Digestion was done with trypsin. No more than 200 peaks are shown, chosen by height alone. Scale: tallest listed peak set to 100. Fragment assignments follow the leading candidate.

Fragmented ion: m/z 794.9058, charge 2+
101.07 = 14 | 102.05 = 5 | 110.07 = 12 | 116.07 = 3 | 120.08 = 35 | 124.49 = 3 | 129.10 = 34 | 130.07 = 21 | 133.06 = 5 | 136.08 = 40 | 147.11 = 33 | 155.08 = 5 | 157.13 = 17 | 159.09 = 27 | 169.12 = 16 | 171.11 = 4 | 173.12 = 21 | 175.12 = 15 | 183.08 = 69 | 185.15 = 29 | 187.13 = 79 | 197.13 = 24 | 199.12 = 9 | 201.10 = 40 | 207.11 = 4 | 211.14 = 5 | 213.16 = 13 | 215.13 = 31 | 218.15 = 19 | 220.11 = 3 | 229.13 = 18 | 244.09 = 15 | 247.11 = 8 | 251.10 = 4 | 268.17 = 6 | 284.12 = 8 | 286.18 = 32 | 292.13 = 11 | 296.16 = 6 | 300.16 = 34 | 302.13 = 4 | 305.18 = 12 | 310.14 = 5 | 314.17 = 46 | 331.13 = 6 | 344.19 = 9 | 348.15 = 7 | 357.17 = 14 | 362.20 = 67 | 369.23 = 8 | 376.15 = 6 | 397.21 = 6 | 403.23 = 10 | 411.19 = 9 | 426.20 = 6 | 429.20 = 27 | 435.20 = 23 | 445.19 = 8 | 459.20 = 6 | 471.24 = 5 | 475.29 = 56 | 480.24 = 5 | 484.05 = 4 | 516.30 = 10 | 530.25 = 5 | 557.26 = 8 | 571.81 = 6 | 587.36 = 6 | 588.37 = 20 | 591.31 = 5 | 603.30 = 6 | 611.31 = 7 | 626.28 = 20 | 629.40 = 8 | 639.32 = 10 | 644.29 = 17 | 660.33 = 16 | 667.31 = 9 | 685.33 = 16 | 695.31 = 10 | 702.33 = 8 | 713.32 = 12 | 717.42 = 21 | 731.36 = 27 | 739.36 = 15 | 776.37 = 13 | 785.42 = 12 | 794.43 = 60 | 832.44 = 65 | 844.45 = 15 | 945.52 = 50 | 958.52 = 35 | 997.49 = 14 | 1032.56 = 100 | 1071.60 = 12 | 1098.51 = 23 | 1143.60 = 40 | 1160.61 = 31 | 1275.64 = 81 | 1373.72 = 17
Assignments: 101.07 Q immonium, 218.15 y2, 286.18 a3, 296.16 b3-H2O, 300.16 internal ALD, 305.18 y3, 314.17 b3, 331.13 internal DQS, 344.19 y4-H2O, 357.17 internal LDQ, 362.20 y4, 411.19 b4-H2O, 429.20 b4, 445.19 internal SLDE, 471.24 internal LDEI, 475.29 y5, 557.26 b5, 571.81 y11-H2O++, 588.37 y6, 626.28 b6-H2O, 644.29 b6, 717.42 y7, 739.36 b7-H2O, 832.44 y8, 945.52 y9, 1032.56 y10, 1143.60 y11-NH3, 1160.61 y11, 1275.64 y12
ID: [Acetyl]-SALDQSLDEIIGSAK
Estimated confidence: near certain
Modified residues: acetylation on the N-terminus | Elemental formula: C67H113N17O27 | Explained intensity: 43% | Residues whose order the peaks leave open: S1-L3, A14-K15